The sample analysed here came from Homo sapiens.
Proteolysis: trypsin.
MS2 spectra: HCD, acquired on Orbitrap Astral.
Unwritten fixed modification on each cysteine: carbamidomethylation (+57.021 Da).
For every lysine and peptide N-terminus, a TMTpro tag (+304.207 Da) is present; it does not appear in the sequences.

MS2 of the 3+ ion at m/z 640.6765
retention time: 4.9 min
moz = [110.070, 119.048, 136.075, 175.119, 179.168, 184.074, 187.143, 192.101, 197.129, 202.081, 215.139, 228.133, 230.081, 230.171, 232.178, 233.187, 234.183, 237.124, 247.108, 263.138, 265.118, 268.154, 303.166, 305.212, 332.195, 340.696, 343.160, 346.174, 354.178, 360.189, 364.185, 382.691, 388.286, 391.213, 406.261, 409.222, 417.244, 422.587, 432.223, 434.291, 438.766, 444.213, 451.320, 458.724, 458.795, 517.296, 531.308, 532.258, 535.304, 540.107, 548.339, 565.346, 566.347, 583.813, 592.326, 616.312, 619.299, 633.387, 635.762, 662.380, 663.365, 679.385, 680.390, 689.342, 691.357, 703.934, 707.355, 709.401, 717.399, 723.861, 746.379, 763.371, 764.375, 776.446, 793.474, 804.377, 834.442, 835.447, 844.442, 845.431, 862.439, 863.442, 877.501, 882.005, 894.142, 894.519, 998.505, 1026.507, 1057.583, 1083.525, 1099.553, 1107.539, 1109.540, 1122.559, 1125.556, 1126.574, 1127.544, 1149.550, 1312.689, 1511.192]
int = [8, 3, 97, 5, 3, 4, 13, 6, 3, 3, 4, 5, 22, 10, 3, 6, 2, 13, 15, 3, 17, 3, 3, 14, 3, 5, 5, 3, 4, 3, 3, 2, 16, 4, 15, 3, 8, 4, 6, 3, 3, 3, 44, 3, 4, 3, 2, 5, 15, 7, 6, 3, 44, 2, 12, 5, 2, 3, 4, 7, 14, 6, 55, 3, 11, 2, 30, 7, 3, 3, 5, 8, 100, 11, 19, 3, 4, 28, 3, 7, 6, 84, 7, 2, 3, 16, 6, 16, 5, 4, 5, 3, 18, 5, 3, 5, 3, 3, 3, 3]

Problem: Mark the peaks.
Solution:
- y1 +K, 451.320
- y2 +D, 566.347
- y3 +N, 680.390
- y3^2, 340.696
- y4 +L, 793.474
- y5 +T, 894.519
- y6 +Y, 1057.583
- b1 +T, 406.261
- b2 +E, 535.304
- b3 +G, 592.326
- b4 +D, 707.355
- b5 +G, 764.375
- b6 +V, 863.442
- b7 +Y, 1026.507
- b8 +T, 1127.544
- y1-NH3, 434.291
- y2-H2O, 548.339
- y3-H2O, 662.380
- y3-NH3, 663.365
- y4-NH3, 776.446
- y5-NH3, 877.501
- b2-H2O, 517.296
- b4-H2O, 689.342
- b6-H2O, 845.431
- b8-H2O, 1109.540
- a6, 835.447
- a7, 998.505
- a8, 1099.553
- int TL-CO, 187.143
- int TL-H2O, 197.129
- int TL, 215.139
- int LN, 228.133
- int YT-CO, 237.124
- int YT-H2O, 247.108
- int VY, 263.138
- int YT, 265.118
- int LND, 343.160
- int VYT-H2O, 346.174
- int VYT, 364.185
- immonium Y, 136.075
- cleaved tag, 305.212

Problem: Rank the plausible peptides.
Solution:
#1 TEGDGVYTLNDK (99%)

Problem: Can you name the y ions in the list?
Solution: y1, y2, y3, y4, y5 and y6.

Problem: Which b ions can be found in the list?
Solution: b1, b2, b3, b4, b5, b6, b7 and b8.